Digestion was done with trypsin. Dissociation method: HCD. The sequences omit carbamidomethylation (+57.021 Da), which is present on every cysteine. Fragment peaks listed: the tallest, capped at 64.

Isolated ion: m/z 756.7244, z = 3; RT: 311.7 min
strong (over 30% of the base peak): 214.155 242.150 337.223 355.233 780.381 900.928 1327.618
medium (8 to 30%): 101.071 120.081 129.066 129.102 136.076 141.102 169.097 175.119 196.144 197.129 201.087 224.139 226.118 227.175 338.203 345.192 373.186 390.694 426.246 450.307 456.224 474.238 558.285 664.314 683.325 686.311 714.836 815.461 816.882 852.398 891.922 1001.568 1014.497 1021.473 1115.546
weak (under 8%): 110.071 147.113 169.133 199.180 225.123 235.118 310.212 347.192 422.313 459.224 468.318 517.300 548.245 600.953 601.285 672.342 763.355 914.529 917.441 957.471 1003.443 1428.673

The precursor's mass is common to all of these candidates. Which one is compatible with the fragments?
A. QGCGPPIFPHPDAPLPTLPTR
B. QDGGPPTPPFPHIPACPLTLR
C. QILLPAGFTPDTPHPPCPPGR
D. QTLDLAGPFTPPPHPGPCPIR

(C)
Series b and y, matched ions: 2 for A, 1 for B, 20 for C and 1 for D.

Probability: 99%
Annotation: 101.071: a1; 110.071: imm. H; 120.081: imm. F; 129.066: internal AG; 141.102: internal PA-28; 169.097: internal PA; 175.119: y1; 199.180: internal IL-28; 214.155: a2; 224.139: b2-18; 225.123: b2-17; 226.118: internal PAG; 227.175: internal IL; 235.118: internal PH; 242.150: b2; 337.223: b3-18; 338.203: b3-17; 355.233: b3; 373.186: internal PAGF; 390.694: y7^2+; 426.246: y4; 450.307: b4-18; 459.224: y8^2+; 468.318: b4; 474.238: internal PAGFT; 548.245: internal PDTPH; 664.314: y12^2+; 683.325: y6; 686.311: internal PHPPCP; 714.836: y13^2+; 763.355: y7-17; 780.381: y7; 816.882: y15^2+; 852.398: y16^2+; 891.922: y17-18^2+; 900.928: y17^2+; 917.441: y8; 957.471: y18^2+; 1014.497: y9; 1115.546: y10; 1327.618: y12; 1428.673: y13